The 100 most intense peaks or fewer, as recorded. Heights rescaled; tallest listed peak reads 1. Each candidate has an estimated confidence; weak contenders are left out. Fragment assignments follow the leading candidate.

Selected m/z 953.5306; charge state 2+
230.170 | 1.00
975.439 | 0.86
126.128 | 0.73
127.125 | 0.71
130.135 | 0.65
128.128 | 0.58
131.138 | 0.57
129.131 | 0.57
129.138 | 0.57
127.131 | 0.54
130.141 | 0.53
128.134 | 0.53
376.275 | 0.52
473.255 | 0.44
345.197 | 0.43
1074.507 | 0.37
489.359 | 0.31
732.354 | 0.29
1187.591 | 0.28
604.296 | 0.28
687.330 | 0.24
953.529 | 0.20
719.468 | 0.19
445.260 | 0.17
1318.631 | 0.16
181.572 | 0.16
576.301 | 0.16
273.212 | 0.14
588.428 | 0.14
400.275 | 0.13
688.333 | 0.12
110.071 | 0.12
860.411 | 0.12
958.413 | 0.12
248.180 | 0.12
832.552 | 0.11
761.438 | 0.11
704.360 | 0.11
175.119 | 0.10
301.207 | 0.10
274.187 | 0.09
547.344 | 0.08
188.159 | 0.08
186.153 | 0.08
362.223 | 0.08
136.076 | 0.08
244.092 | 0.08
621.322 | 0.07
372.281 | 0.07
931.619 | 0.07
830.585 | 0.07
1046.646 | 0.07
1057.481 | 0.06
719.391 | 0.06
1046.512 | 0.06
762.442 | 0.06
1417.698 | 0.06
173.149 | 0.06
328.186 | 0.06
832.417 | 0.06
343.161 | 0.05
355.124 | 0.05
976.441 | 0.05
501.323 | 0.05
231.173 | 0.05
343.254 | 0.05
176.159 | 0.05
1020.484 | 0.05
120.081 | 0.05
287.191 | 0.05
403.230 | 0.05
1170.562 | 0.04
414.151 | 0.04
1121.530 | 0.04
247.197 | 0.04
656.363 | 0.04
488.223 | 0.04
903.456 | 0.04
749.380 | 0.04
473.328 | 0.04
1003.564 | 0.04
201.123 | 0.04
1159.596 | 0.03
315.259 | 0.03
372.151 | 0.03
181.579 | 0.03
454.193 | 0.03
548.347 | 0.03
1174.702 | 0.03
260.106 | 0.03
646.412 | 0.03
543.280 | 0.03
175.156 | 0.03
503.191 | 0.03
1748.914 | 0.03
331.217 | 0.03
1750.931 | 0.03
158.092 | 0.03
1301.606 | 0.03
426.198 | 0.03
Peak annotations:
reporter ion: 126.128
reporter ion: 127.125
reporter ion: 127.131
reporter ion: 128.128
reporter ion: 128.134
reporter ion: 129.131
reporter ion: 129.138
reporter ion: 130.135
reporter ion: 130.141
reporter ion: 131.138
intact tag: 230.170
intact tag M+1: 231.173
int QD: 244.092
int QM: 260.106
int DVI: 328.186
int QDV: 343.161
b1+: 345.197
int QQD: 372.151
y1+: 376.275
a2+: 445.260
b2+: 473.255
y2+: 489.359
int MQQD: 503.191
a3+: 576.301
y3+: 588.428
b3+: 604.296
a4+: 704.360
y4+: 719.468
b4+: 732.354
a5+: 832.417
y5+: 832.552
b5+: 860.411
y6+: 931.619
prec++: 953.529
b6-NH3+: 958.413
b6+: 975.439
b6+ M+1: 976.441
a7+: 1046.512
y7+: 1046.646
b7-NH3+: 1057.481
b7+: 1074.507
a8+: 1159.596
b8-NH3+: 1170.562
y8+: 1174.702
b8+: 1187.591
b9-NH3+: 1301.606
b9+: 1318.631
b10+: 1417.698
First choice: [TMT6plex]-DQMQQDVIMVLK[TMT6plex] [99%]
Elemental formula: C77[13C]8H146N18[15N]2O24S2
Theoretical neutral mass: 1905.0469 Da
Mass error: -0.2 ppm
Cleavages seen: 11 of 11
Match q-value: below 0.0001
From protein: Neurobeachin (Nbea, Q9EPN1)
Taxon: Mus musculus
Neutral mass: 1905.047 Da
Order not shown by the fragments: none

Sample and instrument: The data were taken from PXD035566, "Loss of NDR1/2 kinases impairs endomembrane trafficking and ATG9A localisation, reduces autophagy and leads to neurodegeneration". The sample analysed here came from Mus musculus. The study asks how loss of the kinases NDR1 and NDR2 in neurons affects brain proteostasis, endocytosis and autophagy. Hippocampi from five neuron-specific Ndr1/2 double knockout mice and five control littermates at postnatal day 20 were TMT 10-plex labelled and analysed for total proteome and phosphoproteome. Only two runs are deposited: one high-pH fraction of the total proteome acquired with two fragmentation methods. The sample: strain: C57BL/6J background; material: hippocampus; time: postnatal day 20; extract: total proteome (phospho-enrichment flow-through), high-pH reversed-phase fraction; tmt mix: 5 control and 5 Ndr1/2 double knockout hippocampi; fraction: high-pH fraction 4. enzyme=trypsin. Instrument: Orbitrap Eclipse, HCD.